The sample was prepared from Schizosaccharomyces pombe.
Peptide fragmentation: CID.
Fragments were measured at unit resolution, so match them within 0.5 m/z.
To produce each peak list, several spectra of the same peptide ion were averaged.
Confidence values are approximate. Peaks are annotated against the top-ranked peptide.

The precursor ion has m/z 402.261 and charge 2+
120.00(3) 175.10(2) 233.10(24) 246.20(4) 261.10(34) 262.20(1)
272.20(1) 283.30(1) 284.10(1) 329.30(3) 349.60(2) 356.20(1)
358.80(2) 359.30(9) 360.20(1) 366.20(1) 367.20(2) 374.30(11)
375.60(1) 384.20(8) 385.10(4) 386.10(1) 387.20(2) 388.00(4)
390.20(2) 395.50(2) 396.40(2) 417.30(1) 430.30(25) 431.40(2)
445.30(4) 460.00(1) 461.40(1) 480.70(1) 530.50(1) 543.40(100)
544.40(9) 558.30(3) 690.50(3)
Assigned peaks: 120.00 (F immonium); 233.10 (a2); 246.20 (y2); 261.10 (b2); 359.30 (y3); 360.20 (y3 isotope); 374.30 (b3); 430.30 (y4); 431.40 (y4 isotope); 445.30 (b4); 543.40 (y5); 544.40 (y5 isotope); 558.30 (b5); 690.50 (y6)
Rank 1: LFLALAR
Confidence: very strong, 99%
Other contenders: -
Modifications: none; Monoisotopic mass: 802.5065 Da; Cleavages seen: 5 of 6; Protein match: Negative regulator of ofd1 (nro1, Q9USJ7); Protein positions: 168-174